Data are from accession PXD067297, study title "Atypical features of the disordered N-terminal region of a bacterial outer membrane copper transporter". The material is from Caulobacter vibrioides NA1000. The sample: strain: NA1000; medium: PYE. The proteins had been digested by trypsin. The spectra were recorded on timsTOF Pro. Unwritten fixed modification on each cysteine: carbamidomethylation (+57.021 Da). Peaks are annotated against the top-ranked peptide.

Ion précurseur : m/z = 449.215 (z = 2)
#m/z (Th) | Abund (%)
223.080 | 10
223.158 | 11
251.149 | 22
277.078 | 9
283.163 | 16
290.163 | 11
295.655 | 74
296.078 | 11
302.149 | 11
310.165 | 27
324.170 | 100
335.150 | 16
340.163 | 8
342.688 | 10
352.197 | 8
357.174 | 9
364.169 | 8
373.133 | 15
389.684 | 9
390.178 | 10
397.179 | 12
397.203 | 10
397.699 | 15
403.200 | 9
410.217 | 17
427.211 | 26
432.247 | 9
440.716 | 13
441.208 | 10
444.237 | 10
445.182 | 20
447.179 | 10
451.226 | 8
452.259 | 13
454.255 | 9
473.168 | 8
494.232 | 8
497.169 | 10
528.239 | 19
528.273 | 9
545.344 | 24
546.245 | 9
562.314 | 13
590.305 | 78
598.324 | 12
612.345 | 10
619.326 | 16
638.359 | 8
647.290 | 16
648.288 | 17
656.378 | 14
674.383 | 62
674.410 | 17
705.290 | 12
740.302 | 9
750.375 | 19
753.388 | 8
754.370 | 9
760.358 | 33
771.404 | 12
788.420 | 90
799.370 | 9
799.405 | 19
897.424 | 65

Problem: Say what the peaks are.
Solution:
324.170: b6(2+)
590.305: b5
295.655: b5(2+)
897.424: precursor
760.358: y7
251.149: b2
445.182: y4
647.290: y6
397.179: int(TTHG)
223.158: a2
389.684: b7(2+)
340.163: int(TTH)
352.197: b3

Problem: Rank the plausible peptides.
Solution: HLTTHGMT - almost certain, 99%